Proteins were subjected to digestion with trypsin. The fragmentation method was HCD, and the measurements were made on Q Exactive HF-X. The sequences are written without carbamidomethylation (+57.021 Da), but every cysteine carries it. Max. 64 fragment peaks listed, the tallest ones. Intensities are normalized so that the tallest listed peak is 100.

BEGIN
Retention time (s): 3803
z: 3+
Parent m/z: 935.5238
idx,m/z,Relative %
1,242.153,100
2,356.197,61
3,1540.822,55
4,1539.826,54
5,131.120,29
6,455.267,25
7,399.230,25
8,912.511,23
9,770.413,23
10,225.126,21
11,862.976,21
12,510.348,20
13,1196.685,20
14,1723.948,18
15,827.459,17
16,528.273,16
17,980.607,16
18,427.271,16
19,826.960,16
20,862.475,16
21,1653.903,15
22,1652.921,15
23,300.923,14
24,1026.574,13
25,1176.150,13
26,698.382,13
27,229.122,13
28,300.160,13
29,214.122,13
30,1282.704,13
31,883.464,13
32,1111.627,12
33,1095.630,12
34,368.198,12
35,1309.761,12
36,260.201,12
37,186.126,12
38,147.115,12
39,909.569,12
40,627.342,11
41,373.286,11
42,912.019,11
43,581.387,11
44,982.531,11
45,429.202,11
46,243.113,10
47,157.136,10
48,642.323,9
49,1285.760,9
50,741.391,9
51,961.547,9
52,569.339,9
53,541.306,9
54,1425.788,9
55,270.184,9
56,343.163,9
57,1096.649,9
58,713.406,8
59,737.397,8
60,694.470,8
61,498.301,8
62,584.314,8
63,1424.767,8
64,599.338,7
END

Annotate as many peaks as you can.
- 147.115: y1+
- 260.201: y2+
- 373.286: y3+
- 510.348: y4+
- 581.387: y5+
- 694.470: y6+
- 909.569: y8+
- 980.607: y9+
- 1095.630: y10+
- 1196.685: y11+
- 1309.761: y12+
- 1539.826: y14+
- 770.413: y14++
- 1652.921: y15+
- 826.960: y15++
- 1723.948: y16+
- 862.475: y16++
- 912.019: y17++
- 961.547: y18++
- 242.153: b2+
- 356.197: b3+
- 455.267: b4+
- 584.314: b5+
- 883.464: b8+
- 982.531: b9+
- 225.126: b2-NH3+
- 737.397: b7-NH3+
- 427.271: a4+
- 186.126: NV-CO internal
- 214.122: NV internal
- 229.122: VE internal
- 243.113: QN internal
- 270.184: VVA internal
- 300.160: EGL internal
- 343.163: NVE internal
- 399.230: VEGL internal
- 429.202: EGLE internal
- 827.459: y15++ M+1
- 862.976: y16++ M+1
- 1540.822: y14+ M+1

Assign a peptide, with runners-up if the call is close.
1. IQNVEGLEVVAIN[Deamidated]DLTDASQLAHLLK [85%]
2. anything else [15%]

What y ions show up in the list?
y1, y2, y3, y4, y5, y6, y8, y9, y10, y11, y12, y14, y15, y16, y17 and y18.

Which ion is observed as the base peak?
The identity of the m/z 242.153 peak is b2+: the first 2 residues (IQ), charge 1+.

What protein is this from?
Glyceraldehyde-3-phosphate dehydrogenase (gap, A0A1D2K175, Brochothrix thermosphacta), residues 21 to 46 (other genes whose proteins hold it: 1).